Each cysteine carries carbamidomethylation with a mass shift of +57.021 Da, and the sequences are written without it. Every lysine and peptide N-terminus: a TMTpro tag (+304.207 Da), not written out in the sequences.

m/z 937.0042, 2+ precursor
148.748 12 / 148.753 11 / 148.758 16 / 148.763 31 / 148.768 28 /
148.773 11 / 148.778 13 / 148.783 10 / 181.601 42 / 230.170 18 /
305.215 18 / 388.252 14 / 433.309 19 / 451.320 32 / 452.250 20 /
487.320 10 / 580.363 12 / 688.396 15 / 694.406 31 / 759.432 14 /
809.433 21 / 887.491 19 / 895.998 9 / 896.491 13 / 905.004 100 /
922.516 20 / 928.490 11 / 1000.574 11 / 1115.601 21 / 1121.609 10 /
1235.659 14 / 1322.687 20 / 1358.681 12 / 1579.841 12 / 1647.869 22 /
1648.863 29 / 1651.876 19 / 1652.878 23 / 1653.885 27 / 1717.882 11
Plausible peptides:
* M[+15.9949]VSNAQLDNEK 99%
Chemical formula: C66[13C]14H135N17[15N]4O27S
Explained intensity: 53%
Annotated peaks: 451.320 is y1, 580.363 is y2, 694.406 is y3, 809.433 is y4, 922.516 is y5, 1121.609 is y7, 1235.659 is y8, 1322.687 is y9, 452.250 is b1, 433.309 is y1-H2O, 487.320 is b2-CH4SO, 688.396 is b4-CH4SO, 759.432 is b5-CH4SO, 887.491 is b6-CH4SO, 1000.574 is b7-CH4SO, 1115.601 is b8-CH4SO, 1358.681 is b10-CH4SO, 905.004 is p-CH4SO²⁺, 928.490 is p-NH3²⁺, 305.215 is intact tag

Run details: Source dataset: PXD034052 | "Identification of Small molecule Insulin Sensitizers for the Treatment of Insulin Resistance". This one is from Mus musculus. The sample: multiplex: pooled TMTpro-16plex channels of mixed experimental conditions. Protease used: trypsin. The peptide ions were fragmented by HCD; the mass spectrometer was Orbitrap Eclipse.